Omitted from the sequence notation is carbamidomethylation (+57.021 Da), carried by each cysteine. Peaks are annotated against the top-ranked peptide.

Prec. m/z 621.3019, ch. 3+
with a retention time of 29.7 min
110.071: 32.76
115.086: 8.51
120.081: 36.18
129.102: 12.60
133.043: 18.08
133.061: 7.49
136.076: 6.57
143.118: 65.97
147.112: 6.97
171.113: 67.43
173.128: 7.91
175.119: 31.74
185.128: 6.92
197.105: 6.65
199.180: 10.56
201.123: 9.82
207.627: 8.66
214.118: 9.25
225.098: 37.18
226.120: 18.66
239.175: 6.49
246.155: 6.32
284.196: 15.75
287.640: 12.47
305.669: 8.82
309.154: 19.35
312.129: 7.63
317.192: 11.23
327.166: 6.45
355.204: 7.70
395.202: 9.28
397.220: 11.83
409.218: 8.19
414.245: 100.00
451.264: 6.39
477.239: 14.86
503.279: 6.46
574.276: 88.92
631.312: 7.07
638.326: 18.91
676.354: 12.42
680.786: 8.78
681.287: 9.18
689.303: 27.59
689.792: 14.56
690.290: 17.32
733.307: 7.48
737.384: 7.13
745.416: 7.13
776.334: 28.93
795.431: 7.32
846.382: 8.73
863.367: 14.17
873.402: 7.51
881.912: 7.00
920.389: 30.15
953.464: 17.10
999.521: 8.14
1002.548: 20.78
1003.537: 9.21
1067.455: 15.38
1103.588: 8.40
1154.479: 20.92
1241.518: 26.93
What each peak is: 175.119 y(1)+, 246.155 y(2)+, 317.192 y(3)+, 414.245 y(4)+, 207.627 y(4)++, 574.276 y(5)+, 287.640 y(5)++, 689.303 y(6)+, 776.334 y(7)+, 863.367 y(8)+, 920.389 y(9)+, 1067.455 y(10)+, 1154.479 y(11)+, 1241.518 y(12)+, 689.792 y(13)++, 733.307 y(14)++, 846.382 y(16)++, 881.912 y(17)++, 171.113 b(2)+, 284.196 b(3)+, 795.431 b(8)+, 999.521 b(10)+, 397.220 y(4)-NH3+, 680.786 y(13)-H2O++, 681.287 y(13)-NH3++, 873.402 y(17)-NH3++, 143.118 a(2)+, 173.128 int LS-CO, 185.128 int AL, 197.105 int SH-CO, 201.123 int LS, 225.098 int SH, 312.129 int SHS, 451.264 int LLSH, 110.071 immonium H, 120.081 immonium F, 133.043 immonium C(cam), 690.290 y(13)++ 13C
Candidate: VALLSHSSFGSSDCPAAR
Chance of being right: 99%
PTMs: only the fixed ones
Calculated mass: 1860.8788 Da
Mass error: +2.7 ppm
Share of listed intensity explained: 75%
Bonds covered: 17 of 17
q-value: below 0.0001

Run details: Proteins were proteolysed with trypsin. Instrument: Q Exactive; fragmentation: HCD.